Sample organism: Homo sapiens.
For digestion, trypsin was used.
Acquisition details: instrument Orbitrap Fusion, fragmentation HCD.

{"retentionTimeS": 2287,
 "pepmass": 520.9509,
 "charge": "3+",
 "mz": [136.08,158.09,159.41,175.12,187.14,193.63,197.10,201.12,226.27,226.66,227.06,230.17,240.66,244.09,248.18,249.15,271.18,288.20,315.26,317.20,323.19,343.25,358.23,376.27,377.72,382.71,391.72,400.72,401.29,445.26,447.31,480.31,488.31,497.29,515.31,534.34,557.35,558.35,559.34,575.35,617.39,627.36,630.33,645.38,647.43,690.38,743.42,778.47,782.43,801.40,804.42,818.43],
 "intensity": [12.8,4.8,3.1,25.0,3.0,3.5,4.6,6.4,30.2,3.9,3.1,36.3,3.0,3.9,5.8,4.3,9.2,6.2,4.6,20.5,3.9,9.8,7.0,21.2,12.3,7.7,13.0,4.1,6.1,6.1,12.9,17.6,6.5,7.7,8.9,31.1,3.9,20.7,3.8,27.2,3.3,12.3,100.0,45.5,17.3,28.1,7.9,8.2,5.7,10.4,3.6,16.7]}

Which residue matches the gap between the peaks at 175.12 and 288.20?
Measured gap 113.08 versus residue mass 113.08: a match to leucine or isoleucine (L/I).

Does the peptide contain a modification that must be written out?
Yes, the peptide bears a TMT 6/10/11-plex tag on the N-terminus.

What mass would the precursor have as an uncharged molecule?
Mass (neutral) 1559.831 Da, computed as (m/z − 1.00728) × 3.

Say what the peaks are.
y1	175.12
y2	288.20
y3	401.29
y4	488.31
y5	575.35
y6	690.38
y7	818.43
b1	317.20
b3	515.31
b4	630.33
b5	743.42
y1-17	158.09
y2-17	271.18
y5-18	557.35
y7-17	801.40
y7-18^2	400.72
b3-18	497.29
int SI	201.12
int QD	244.09
intact tag	230.17

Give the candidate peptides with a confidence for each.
{"[TMT6plex]-SPTDIQDSSIIR": 0.99}

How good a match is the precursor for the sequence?
The error is -3.1 ppm relative to the theoretical m/z of 520.9525.

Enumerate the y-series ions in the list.
y1, y2, y3, y4, y5, y6 and y7.

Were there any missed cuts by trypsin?
It has none.